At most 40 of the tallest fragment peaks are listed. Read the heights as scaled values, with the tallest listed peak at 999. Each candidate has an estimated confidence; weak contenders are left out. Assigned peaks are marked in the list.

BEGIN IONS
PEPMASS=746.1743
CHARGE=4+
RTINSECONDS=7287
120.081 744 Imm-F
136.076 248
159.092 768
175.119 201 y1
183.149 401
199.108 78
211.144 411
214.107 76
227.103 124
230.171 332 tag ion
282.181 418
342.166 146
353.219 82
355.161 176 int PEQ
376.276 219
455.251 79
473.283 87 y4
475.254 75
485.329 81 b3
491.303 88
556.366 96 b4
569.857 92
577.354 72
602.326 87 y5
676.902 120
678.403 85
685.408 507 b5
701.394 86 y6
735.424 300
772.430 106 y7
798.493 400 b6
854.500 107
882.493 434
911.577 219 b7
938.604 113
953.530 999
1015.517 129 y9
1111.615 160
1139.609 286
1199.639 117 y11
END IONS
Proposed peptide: [TMT6plex]-LAAAEILFLGTPEQVAINEAVELANR
How sure: 0.90
Modified residues: a TMT 6/10/11-plex tag on the N-terminus | Backbone bonds with an ion: 12 of 25 | From protein: Transcription antitermination protein NusB (nusB, Q8GIR7) | Protein positions: 156-181 | Species: Synechococcus elongatus | Residues the ladder does not order: L1-A3, F8-V15, A16-I17, N18-E19, L23-N25

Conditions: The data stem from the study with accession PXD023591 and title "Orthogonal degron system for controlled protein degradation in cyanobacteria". The sample is from Synechococcus elongatus PCC 7942 = FACHB-805. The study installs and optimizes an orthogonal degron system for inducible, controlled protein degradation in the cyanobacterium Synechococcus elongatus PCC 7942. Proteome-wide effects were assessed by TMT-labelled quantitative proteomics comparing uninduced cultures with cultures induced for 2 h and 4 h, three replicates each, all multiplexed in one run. Experimental condition: strain: PCC 7942; method: TMT labelling, nanoLC-MS/MS Q Exactive HF-X, HCD DDA; mixed conditions: uninduced, 2 h induced, 4 h induced degron system (3 replicates each). The protease used was trypsin.